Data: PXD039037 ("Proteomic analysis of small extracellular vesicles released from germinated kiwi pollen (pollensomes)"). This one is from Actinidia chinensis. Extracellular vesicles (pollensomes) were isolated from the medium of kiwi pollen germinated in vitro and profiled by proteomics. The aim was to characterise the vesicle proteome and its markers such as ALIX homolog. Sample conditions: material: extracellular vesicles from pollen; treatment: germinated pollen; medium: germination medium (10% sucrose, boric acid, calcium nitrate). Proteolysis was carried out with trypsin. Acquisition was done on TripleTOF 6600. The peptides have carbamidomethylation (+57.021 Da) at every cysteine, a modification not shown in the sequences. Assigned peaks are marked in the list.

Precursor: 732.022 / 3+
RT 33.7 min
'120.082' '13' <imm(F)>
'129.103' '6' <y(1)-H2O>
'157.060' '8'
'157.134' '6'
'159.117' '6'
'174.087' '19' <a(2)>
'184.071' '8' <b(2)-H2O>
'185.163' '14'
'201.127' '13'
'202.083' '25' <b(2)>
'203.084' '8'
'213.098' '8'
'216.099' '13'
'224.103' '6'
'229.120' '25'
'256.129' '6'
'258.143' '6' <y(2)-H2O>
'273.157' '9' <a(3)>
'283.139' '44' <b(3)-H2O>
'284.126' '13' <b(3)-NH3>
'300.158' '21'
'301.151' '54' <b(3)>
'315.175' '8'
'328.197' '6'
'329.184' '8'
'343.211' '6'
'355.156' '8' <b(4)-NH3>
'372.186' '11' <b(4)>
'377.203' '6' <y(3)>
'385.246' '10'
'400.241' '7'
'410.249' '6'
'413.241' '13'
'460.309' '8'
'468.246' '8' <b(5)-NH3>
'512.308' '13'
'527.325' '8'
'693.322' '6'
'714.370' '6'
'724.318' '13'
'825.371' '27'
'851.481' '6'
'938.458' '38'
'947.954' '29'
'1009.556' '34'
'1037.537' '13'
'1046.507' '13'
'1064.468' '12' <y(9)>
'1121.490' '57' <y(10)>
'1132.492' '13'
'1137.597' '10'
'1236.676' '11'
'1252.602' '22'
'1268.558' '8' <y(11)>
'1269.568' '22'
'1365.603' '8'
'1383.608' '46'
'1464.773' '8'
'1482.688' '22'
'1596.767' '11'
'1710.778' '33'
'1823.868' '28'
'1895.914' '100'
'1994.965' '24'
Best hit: NSVALDIVNFGEEDEGKTEK
Match probability: 0.90
Next best: none close
Modified residues: none | Theoretical neutral mass: 2193.0437 Da | Explained intensity: 28% | Stretches of unproven order: N1-S2, L5-N9, E12-K17, T18-K20